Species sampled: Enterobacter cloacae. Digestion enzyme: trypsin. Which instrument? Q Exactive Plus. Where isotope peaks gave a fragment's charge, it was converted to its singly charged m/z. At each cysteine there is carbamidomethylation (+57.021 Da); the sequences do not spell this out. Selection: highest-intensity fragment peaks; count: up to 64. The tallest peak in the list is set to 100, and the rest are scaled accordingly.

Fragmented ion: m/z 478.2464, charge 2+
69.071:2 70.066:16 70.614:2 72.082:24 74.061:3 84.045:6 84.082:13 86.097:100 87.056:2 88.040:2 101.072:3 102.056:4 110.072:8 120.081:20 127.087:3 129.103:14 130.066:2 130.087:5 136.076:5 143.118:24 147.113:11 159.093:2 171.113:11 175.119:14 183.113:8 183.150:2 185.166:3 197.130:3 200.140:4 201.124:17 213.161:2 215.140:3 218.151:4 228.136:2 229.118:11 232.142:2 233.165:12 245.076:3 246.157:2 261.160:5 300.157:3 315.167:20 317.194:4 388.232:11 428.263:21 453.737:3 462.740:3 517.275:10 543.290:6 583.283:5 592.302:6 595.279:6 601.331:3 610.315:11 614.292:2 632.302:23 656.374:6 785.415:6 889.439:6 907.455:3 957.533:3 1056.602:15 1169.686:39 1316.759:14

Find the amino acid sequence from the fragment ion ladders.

The precursor at m/z 478.2464, charge 2+, has a neutral mass of 954.478 Da.

Reading from the C-terminal end, the y series starts at water plus a proton (19.018):
y1 175.119: +156.101 = R
y2 246.157: +71.038 = A
y3 317.194: +71.037 = A
y4 388.232: +71.038 = A
y5 517.275: +129.043 = E
y6 632.302: +115.027 = D
The whole peptide (MH+) lies 323.18 above the last y ion, matching residues not identified by this step

Combined: [323.18]DEAAAR. These steps give only the mass of each gap.

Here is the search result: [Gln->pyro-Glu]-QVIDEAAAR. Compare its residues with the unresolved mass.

[Gln->pyro-Glu]-QVI weighs 323.185, for the gap of 323.18.
The peptide's calculated mass is 954.477 Da.

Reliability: high, 99%
Fragment assignments:
imm. V: 72.082
a1: 84.045
imm. L/I: 86.097
imm. D: 88.040
imm. Q: 101.072
imm. E: 102.056
y1: 175.119
a2: 183.113
y2: 246.157
y3: 317.194
y4: 388.232
y5: 517.275
y6-H2O: 614.292
y6: 632.302